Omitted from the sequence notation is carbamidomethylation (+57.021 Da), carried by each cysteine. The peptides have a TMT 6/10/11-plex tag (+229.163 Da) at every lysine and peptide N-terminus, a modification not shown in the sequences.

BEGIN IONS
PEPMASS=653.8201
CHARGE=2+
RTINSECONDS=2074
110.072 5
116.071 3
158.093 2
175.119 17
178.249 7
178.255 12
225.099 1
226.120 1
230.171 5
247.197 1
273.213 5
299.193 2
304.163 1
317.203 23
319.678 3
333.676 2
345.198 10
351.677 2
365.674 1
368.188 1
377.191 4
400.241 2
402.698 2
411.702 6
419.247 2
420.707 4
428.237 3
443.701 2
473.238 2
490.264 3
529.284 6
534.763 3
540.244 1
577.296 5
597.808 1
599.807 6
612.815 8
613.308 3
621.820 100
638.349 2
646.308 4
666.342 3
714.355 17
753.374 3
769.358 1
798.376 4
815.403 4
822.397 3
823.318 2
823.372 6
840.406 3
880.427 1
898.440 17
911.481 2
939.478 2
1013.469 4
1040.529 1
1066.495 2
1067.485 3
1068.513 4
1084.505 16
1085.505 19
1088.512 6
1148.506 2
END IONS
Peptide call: DM[Oxidation]THSSVER
Confidence in the match: high
Modified residues: oxidation on M2 | Monoisotopic mass: 1305.6186 Da | Precursor error: +5.4 ppm | Intensity explained: 60% | Cleavages seen: 7 of 8 | Organism: Desulfitobacterium hafniense | Precursor neutral mass: 1305.626 Da
Peak annotations:
* 110.072 = H immonium
* 158.093 = y1-NH3
* 175.119 = y1
* 230.171 = intact tag
* 304.163 = y2
* 317.203 = a1
* 345.198 = b1
* 365.674 = b4²⁺
* 428.237 = b2-CH4SO
* 443.701 = b6-H2O²⁺
* 473.238 = y4-NH3
* 490.264 = y4
* 529.284 = b3-CH4SO
* 577.296 = y5
* 621.820 = precursor-CH4SO²⁺
* 666.342 = b4-CH4SO
* 714.355 = y6
* 753.374 = b5-CH4SO
* 798.376 = y7-NH3
* 815.403 = y7
* 840.406 = b6-CH4SO
* 898.440 = y8-CH4SO
* 939.478 = b7-CH4SO
* 1068.513 = b8-CH4SO

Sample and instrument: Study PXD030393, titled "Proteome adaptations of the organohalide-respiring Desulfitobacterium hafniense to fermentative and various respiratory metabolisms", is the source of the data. Taxon: Desulfitobacterium hafniense DCB-2. The digest was prepared with trypsin. MS2 spectra: HCD, acquired on Orbitrap Fusion Lumos.